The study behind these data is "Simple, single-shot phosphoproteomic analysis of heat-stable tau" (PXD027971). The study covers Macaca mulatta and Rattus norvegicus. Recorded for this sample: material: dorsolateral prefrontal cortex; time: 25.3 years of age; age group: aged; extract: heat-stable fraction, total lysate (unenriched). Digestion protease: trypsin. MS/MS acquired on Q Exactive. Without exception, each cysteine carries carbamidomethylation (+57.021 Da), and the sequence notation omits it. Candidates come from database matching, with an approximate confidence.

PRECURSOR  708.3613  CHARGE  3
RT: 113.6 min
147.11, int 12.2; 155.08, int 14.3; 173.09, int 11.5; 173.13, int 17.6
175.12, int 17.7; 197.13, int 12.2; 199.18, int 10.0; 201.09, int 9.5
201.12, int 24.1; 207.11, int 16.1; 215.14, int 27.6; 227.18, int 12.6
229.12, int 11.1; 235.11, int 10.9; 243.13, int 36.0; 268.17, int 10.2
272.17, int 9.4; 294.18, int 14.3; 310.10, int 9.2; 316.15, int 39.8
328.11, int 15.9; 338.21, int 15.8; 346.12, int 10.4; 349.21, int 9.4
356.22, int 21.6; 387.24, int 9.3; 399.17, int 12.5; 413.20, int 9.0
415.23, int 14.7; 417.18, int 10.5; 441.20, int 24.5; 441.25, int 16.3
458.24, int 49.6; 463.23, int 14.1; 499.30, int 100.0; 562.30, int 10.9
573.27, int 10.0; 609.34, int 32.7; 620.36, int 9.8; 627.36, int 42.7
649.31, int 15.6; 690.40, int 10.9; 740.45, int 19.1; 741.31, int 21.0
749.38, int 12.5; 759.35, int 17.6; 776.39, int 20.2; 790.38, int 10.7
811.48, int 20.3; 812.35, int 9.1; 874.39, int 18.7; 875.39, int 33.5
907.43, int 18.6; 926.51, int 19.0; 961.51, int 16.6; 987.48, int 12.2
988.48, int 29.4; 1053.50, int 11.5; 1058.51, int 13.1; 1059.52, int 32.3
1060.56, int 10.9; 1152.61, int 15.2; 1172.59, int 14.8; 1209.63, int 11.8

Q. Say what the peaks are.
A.
- 175.12: y1
- 499.30: y4
- 627.36: y5
- 740.45: y6
- 811.48: y7
- 926.51: y8
- 1152.61: y10
- 1209.63: y11
- 776.39: y15²⁺
- 346.12: b3
- 328.11: b3-H2O
- 441.20: b4-H2O
- 268.17: int LPG

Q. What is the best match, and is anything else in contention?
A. EESLLPGTSGPEDALQPVQR (prob. 99%)